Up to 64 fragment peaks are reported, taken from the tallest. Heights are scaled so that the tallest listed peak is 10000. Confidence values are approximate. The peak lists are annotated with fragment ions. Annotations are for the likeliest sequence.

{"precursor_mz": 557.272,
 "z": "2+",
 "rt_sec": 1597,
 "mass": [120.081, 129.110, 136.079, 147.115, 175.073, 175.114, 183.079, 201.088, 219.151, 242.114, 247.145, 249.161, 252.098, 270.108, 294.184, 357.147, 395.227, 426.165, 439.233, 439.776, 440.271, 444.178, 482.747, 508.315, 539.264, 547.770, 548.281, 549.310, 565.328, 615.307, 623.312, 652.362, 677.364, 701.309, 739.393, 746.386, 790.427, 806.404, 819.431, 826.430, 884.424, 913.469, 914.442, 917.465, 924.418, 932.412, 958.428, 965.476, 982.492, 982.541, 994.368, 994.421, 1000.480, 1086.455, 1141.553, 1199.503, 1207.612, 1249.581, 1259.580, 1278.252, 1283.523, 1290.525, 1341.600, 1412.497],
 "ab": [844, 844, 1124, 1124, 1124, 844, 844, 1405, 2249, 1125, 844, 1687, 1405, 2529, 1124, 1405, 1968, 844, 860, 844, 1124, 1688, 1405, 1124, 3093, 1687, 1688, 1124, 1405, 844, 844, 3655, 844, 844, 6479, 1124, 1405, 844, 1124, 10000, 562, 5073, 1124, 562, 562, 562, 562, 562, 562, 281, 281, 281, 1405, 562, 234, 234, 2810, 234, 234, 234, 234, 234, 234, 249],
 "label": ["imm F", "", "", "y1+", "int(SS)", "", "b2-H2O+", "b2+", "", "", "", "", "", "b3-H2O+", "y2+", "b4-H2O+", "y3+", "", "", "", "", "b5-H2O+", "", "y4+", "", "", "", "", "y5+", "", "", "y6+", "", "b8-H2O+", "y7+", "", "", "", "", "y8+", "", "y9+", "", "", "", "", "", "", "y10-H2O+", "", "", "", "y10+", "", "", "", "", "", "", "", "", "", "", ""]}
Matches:
* (ac)-ASSSSSGLTFK 0.99
Calculated mass: 1112.5350 Da
Order taken from the database: none

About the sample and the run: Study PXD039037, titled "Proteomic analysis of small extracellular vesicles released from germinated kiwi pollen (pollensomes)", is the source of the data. Sample species: Actinidia chinensis. EVs pelleted by ultracentrifugation (100000 g) from germination medium, lysed in RIPA, S-trap trypsin digestion, RP-HPLC (C18 microflow) on TripleTOF 6600+, data-dependent acquisition (Top 30). Conditions of this sample: material: extracellular vesicles from pollen; treatment: germinated pollen; medium: germination medium (10% sucrose, boric acid, calcium nitrate). Peptides were generated by digestion with trypsin. Data acquired on TripleTOF 6600.